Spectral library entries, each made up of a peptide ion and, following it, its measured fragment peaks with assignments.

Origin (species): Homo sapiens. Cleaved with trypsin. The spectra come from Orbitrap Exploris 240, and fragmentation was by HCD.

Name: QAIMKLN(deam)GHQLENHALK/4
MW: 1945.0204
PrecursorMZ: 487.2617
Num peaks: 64
101.071 14 a1
102.055 8 immonium E
104.053 13 immonium M
110.071 57 immonium H
120.081 11
129.102 100 y1-H2O
130.086 28 y1-NH3
133.086 6
147.113 46 y1
154.097 11
155.081 11
157.133 9
175.119 8
182.092 15 b2-H2O
195.088 6 int. GH
197.127 10
199.180 30
201.123 6
215.139 9
227.175 9
240.134 7
246.156 9
260.142 8 int. MK
260.196 33 y2
295.176 13 b3-H2O
296.159 11 b3-NH3
310.113 6 int. N(deam)GH
323.148 11 int. GHQ
334.201 9 b6-H2O++
351.203 6
391.713 7 b7-H2O++
438.270 6
446.234 13
467.759 6 y8-H2O++
482.756 7 parent-H2O++++
483.008 7 parent-NH3++++
517.272 18
518.266 10
518.594 6
545.289 6 y9++
549.307 6
554.313 7 b5-H2O
565.279 6
566.326 7
568.625 6
573.804 7 y10++
582.332 9 y5
622.308 7 y11-H2O++
623.300 7
631.316 16 y11++
668.375 6 b6-NH3
678.846 6 y12-H2O++
687.858 15 y12++
688.349 7
711.375 8 y6
713.430 10
719.253 6
731.374 10
745.444 10
746.449 18
779.375 6
824.457 13 y7
832.345 7
952.506 6 y8
Confidence in the match: 98%

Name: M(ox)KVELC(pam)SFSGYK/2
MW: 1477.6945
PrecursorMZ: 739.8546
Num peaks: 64
101.071 8
101.108 6 immonium K
110.072 8
120.081 38 immonium F
129.102 100 y1-H2O
130.086 21 y1-NH3
136.076 25 immonium Y
141.102 16
147.113 25 y1
149.023 17
162.721 8
167.055 6
175.119 16
183.149 9
184.107 15
187.145 7
205.085 7
212.138 31 b2-CH4SO
226.118 6
233.164 37
238.153 7
241.081 7
244.128 8
249.052 7
258.106 7
260.197 12
261.159 23
276.137 30 b2
294.181 7
299.060 12
311.206 13 b3-CH4SO
322.186 24
359.028 16
359.194 12
367.197 17 y3
375.205 21 b3
376.216 8
428.212 16
428.285 21
429.090 7
454.228 17 y4
489.305 14
550.776 11
575.280 10
650.866 8
671.325 7
688.326 13 y6
697.307 7
707.854 7 parent-CH4SO++
708.355 9 parent-CH4SO++ isotope
708.849 12
724.337 8
799.454 10
862.369 21 y7
975.448 17 y8
976.466 10
995.586 31
996.574 9
1104.498 39 y9
1106.541 8
1203.572 30 y10
1204.560 21
1216.607 8
1217.576 9
Confidence in the match: 90%